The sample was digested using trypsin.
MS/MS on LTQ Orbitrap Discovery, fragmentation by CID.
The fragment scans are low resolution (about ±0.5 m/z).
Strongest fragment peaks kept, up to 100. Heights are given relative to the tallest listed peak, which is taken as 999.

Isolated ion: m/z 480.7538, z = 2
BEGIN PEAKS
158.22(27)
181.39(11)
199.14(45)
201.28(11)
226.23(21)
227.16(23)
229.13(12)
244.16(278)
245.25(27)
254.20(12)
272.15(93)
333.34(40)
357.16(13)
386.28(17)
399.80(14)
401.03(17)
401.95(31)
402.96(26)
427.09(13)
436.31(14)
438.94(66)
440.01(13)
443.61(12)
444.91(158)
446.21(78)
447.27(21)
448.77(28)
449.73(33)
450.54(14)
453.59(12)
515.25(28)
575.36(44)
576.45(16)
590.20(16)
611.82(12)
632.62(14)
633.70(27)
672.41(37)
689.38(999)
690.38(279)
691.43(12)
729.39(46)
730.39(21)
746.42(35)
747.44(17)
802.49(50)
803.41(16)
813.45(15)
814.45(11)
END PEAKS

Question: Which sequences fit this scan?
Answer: [+57.0215]-TINELGEK
Assignment confidence: good, 85%
Other candidates: none found

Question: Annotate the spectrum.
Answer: 244.16 is a2, 272.15 is b2, 333.34 is y3, 401.95 is y7²⁺, 446.21 is y4, 447.27 is y4 isotope, 515.25 is b4, 575.36 is y5, 576.45 is y5 isotope, 672.41 is y6-NH3, 689.38 is y6, 690.38 is y6 isotope, 802.49 is y7, 803.41 is y7 isotope

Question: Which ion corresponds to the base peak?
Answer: m/z 689.38 is due to y6, that is, the last 6 residues (NELGEK), charge 1+.

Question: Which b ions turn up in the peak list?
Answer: b2 and b4.